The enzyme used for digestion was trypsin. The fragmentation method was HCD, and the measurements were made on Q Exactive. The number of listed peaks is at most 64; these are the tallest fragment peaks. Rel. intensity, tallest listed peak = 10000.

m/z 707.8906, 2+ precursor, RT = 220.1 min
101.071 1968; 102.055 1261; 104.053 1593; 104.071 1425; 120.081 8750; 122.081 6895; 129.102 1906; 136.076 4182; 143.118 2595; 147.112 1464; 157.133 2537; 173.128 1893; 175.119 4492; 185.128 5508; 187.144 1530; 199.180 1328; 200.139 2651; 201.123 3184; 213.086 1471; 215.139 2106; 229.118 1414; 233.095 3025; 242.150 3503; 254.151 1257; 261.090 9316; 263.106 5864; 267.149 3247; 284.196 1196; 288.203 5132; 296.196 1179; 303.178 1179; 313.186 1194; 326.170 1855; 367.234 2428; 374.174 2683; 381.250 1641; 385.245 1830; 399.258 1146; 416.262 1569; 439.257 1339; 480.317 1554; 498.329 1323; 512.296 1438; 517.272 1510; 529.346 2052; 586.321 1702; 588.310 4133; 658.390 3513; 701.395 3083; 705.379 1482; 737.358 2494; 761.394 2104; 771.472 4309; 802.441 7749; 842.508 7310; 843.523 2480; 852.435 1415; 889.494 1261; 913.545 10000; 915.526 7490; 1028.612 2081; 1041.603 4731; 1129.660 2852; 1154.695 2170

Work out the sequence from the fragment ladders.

The precursor is at m/z 707.8906, its charge is 2+, and its neutral mass is 1413.767 Da.

y series (read from the C-terminus; start 19.018, water plus a proton):
y1 175.119: +156.101 = R
y2 303.178: +128.059 = Q
y3 416.262: +113.084 = L/I
y4 529.346: +113.084 = L/I
y5 658.390: +129.044 = E
y6 771.472: +113.082 = L/I
y7 842.508: +71.036 = A
y8 913.545: +71.037 = A
y9 1041.603: +128.058 = Q
y10 1154.695: +113.092 = L/I
Beyond the last y ion, up to the whole peptide (MH+): 260.08 = a mass that would fit E + M

We read the b series from the N-terminus, starting from a proton (1.007):
b2 261.090: +260.083 = a mass that would fit E + M
b3 374.174: +113.084 = L/I

These singly charged ions give only part of the sequence: [260.083]LQAALELLQR. L stands for leucine or isoleucine, which have the same mass.

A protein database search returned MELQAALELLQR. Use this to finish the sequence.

ME accounts for the 260.083 gap (calc. 260.083).
Peptide mass: 1413.765 Da (calculated).

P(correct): 0.99
Peak annotations: 175.119 y(1); 303.178 y(2); 416.262 y(3); 529.346 y(4); 658.390 y(5); 771.472 y(6); 842.508 y(7); 913.545 y(8); 1041.603 y(9); 1154.695 y(10); 261.090 b(2); 374.174 b(3); 512.296 y(9)-H2O++; 233.095 a(2); 313.186 LQA internal; 101.071 Q immonium; 102.055 E immonium; 104.053 M immonium
Probably mixed in: LAVTLLTIANDIR (2+, m/z 706.93): 185.128 b(2); 284.196 b(3); 288.203 y(2); 385.245 b(4); 498.329 b(5); 517.272 y(4); 588.310 y(5); 701.395 y(6); 802.441 y(7); 915.526 y(8); 1028.612 y(9); 1129.660 y(10)